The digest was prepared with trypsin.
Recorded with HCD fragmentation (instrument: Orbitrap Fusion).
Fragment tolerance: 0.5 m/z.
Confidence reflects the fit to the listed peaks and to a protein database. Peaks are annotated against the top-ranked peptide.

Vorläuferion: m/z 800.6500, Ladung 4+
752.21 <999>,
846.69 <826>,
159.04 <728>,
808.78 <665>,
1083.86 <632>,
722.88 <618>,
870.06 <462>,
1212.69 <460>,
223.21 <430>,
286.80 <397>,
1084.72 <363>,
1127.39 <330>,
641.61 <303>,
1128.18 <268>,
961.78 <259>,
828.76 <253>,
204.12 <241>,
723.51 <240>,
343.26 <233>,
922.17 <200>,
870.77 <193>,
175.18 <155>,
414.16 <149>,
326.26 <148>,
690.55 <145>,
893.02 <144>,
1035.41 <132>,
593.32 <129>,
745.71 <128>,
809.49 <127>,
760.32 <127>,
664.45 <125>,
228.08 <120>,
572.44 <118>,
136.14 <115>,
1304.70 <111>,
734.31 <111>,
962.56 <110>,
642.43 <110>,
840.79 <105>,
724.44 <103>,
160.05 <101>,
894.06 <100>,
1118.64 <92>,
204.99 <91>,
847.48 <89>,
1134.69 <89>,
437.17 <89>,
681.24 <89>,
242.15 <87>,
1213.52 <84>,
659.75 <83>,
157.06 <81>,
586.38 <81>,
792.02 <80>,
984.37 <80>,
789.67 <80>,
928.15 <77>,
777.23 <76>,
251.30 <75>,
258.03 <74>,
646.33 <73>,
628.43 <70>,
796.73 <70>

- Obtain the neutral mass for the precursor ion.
  Result 3198.571 Da; calc: (m/z − 1.00728) × 4.

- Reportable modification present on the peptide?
  Yes, modified as follows: formylation on K4.

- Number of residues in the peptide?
  The peptide is 28 residues long.

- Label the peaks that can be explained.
  175.18,y1
572.44,y5
286.80,y5(2+)
659.75,y12(2+)
828.76,y15(2+)
893.02,y16(2+)
961.78,y17(2+)
641.61,y17(3+)
1035.41,y18(2+)
690.55,y18(3+)
1083.86,y19(2+)
722.88,y19(3+)
1127.39,y20(2+)
789.67,y21(3+)
808.78,y22(3+)
870.06,y24(3+)
922.17,y25(3+)
251.30,b2
437.17,b3
593.32,b4
664.45,b5
777.23,b6
157.06,y1-18
646.33,b5-18
223.21,a2
760.32,b6-17 or y14(2+)
136.14,immonium Y
159.04,immonium W

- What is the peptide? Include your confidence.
  SYWK[Formyl]ALGISPFHEHAEVVFTANDSGPRR
Reliability: fairly high, 85%

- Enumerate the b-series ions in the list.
  b2, b3, b4, b5 and b6.

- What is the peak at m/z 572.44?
  The peak at m/z 572.44 comes from y5, that is, the last 5 residues (SGPRR), charge 1+.

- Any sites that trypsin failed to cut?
  1, namely after R27.